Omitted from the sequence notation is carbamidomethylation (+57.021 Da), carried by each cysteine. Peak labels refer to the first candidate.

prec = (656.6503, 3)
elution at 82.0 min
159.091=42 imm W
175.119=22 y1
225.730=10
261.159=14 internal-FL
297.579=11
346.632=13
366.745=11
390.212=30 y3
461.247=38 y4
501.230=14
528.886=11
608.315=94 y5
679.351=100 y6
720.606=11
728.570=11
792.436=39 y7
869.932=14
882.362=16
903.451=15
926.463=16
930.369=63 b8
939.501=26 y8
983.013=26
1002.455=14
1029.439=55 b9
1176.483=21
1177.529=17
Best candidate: FSDGHWEAVFLAFASQR, 99%
Error: -1.8 ppm; Matched intensity: 69%; Backbone bonds with an ion: 8 of 16; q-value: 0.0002; Protein: Uncharacterized protein (ASPBRDRAFT_113811, A0A1L9V2W0); Position in protein: 199-215

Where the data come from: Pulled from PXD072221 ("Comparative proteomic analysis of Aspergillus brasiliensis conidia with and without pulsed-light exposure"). The sample material stems from Aspergillus brasiliensis CBS 101740. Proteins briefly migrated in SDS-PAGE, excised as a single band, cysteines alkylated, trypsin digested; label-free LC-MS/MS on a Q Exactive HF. The sample: strain: CBS 101740; material: conidia; treatment: pulsed light; dose: 1.24 J/cm2. Protease used: trypsin. Instrument of acquisition: Q Exactive HF.